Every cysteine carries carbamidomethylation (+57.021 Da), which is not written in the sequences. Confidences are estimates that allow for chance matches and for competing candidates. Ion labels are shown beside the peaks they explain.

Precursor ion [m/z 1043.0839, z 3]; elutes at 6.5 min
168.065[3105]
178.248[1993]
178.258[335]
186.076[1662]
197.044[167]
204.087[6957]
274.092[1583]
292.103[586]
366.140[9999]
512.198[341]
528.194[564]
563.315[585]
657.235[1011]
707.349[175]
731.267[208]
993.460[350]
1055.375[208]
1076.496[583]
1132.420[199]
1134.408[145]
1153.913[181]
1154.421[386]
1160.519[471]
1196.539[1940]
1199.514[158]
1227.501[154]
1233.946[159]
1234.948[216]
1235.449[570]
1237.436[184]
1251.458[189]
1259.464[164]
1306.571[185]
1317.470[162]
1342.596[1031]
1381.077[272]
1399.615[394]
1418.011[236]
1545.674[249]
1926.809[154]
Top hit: no peptide assigned

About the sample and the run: The sample under study is from Homo sapiens. Sample details: material: blood plasma IgG; clinical group: healthy control. Digestion protease: trypsin. Fragment spectra were generated by HCD and measured on Orbitrap Fusion Lumos.